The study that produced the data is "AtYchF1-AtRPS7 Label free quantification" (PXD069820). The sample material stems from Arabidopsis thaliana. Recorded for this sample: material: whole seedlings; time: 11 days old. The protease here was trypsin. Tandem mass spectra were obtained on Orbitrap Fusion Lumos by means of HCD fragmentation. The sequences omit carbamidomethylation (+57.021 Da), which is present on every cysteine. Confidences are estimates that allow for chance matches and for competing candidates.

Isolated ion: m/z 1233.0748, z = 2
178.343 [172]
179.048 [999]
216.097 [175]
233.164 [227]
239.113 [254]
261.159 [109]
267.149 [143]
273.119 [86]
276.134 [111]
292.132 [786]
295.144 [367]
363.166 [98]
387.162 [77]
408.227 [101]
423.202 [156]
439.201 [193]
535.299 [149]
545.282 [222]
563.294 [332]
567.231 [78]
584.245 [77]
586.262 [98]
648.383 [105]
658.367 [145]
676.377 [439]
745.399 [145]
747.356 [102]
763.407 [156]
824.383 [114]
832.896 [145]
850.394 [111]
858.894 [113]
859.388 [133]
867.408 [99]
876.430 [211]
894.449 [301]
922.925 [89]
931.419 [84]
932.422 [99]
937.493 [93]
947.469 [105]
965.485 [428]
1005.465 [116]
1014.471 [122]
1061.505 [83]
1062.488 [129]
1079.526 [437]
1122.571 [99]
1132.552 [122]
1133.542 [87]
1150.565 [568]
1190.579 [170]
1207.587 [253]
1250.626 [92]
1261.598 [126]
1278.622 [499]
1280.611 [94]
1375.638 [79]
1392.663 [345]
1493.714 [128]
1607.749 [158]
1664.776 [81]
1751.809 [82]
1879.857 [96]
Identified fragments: 179.05 (y1+ +C); 292.13 (y2+ +I); 439.20 (y3+ +F); 586.26 (y4+ +F); 239.11 (b2+ +HT); 563.29 (b6+); 676.38 (b7+ +L); 763.41 (b8+ +S); 894.45 (b9+ +M); 965.49 (b10+ +A); 1079.53 (b11+ +N); 1150.57 (b12+ +A); 1207.59 (b13+ +G); 1278.62 (b14+ +A); 1392.66 (b15+ +N); 1493.71 (b16+ +T); 747.36 (b16++); 1607.75 (b17+ +N); 1664.78 (b18+ +G); 832.90 (b18++); 1751.81 (b19+ +S); 1879.86 (b20+ +Q); 545.28 (b6-H2O+); 658.37 (b7-H2O+); 745.40 (b8-H2O+); 876.43 (b9-H2O+); 947.47 (b10-H2O+); 1132.55 (b12-H2O+); 1133.54 (b12-NH3+); 1261.60 (b14-NH3+); 1375.64 (b15-NH3+); 824.38 (b18-NH3++); 867.41 (b19-H2O++); 1005.47 (b21-NH3++); 535.30 (a6+); 648.38 (a7+); 937.49 (a10+); 1122.57 (a12+); 1250.63 (a14+); 216.10 (internal NT); 233.16 (internal FI-CO); 261.16 (internal FI); 267.15 (internal FF-CO); 273.12 (internal TNG); 276.13 (internal QF); 295.14 (internal FF); 363.17 (internal SQF); 387.16 (internal NTNG); 408.23 (internal FFI); 423.20 (internal QFF)
Candidate: HTGPGILSMANAGANTNGSQFFIC, very high, 99%
Mods: only the fixed ones
Chemical formula: C105H161N31O34S2
Calculated monoisotopic mass: 2464.1264 Da
Precursor error: +3.5 ppm
Bonds covered: 19 of 23
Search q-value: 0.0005
Neutral mass: 2464.135 Da
Residues whose order the peaks leave open: H1-T2, G3-I6